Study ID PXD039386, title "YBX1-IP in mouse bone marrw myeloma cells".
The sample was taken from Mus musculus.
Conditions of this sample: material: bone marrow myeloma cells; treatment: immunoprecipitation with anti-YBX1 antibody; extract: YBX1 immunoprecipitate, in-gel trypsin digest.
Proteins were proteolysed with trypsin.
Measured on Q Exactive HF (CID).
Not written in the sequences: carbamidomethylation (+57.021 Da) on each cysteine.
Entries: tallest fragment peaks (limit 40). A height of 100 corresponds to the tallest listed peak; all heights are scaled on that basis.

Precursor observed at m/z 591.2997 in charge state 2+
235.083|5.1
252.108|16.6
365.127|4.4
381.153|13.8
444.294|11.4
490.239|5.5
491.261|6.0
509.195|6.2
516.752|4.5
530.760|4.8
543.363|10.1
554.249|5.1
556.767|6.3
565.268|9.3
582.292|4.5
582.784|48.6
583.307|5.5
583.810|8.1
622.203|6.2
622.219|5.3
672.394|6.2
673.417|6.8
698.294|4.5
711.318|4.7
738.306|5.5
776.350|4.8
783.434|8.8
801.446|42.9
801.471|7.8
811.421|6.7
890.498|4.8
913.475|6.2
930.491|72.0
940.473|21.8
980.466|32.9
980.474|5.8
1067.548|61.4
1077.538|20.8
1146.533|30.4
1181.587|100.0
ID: NHEEEVGVLR, near certain, 99%
Calculated monoisotopic mass: 1180.5836 Da | Explained intensity: 62% | Backbone bonds with an ion: 5 of 9 | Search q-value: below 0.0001 | Protein match: Keratin, type I cuticular Ha2 (Krt32, Q62168) | Residues: 192-201 | Organism: Mus musculus | Observed mass: 1180.585 Da
Annotated peaks: 235.083 is b2-NH3; 252.108 is b2; 381.153 is b3; 444.294 is y4; 543.363 is y5; 582.292 is p-H2O 2+; 582.784 is p-NH3 2+; 738.306 is b6; 783.434 is y7-H2O; 801.446 is y7; 930.491 is y8; 1067.548 is y9; 1181.587 is p